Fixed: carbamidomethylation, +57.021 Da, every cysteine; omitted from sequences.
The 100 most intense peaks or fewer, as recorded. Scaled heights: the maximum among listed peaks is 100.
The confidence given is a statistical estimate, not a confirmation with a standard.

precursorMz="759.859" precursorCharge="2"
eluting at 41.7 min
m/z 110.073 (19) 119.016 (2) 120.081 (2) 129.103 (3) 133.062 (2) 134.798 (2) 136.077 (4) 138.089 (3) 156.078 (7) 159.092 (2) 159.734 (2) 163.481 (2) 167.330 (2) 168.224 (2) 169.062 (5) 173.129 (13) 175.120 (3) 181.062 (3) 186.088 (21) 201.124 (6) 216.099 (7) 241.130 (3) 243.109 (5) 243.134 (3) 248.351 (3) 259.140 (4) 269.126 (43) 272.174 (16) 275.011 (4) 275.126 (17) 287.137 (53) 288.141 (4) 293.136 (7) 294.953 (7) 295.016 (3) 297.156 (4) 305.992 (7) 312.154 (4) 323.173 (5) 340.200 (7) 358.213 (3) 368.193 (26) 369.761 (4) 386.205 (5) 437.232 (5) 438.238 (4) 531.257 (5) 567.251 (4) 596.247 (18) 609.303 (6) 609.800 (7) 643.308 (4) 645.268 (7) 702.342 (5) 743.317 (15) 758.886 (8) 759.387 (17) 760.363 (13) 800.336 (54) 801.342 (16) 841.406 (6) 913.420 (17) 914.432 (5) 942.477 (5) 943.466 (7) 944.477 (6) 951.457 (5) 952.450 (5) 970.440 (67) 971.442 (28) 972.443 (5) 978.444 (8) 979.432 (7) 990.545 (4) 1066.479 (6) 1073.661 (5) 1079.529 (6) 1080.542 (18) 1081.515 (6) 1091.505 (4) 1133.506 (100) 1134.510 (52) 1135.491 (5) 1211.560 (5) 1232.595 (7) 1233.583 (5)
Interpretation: ANTVYGLGFSSEHH
Assignment confidence: 0.99
Monoisotopic mass: 1517.6899 Da; Explained intensity: 68%; Bond coverage: 10 of 13; Source protein: Homer protein homolog 1 (HOMER1, Q86YM7); Position in protein: 82-95; Taxon: Homo sapiens; Observed mass: 1517.703 Da; Order taken from the database: A1-N2, S10-E12
Annotation:
110.073	H immonium
120.081	F immonium
136.077	Y immonium
156.078	y(1)
169.062	b(2)-NH3
173.129	TV-CO internal
186.088	b(2)
201.124	TV internal
216.099	NT internal
259.140	a(3)
269.126	b(3)-H2O
275.126	y(2)-H2O
287.137	b(3)
288.141	b(3) isotope
293.136	y(2)
358.213	a(4)
368.193	b(4)-H2O
386.205	b(4)
531.257	b(5)-H2O
567.251	y(10)++
596.247	y(5)
702.342	b(7)-NH3
743.317	y(6)
800.336	y(7)
801.342	y(7) isotope
913.420	y(8)
970.440	y(9)
971.442	y(9) isotope
972.443	y(9) 2nd isotope
1079.529	b(11)-H2O
1133.506	y(10)
1134.510	y(10) isotope

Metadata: Source species: Homo sapiens. Peptides were fragmented with HCD.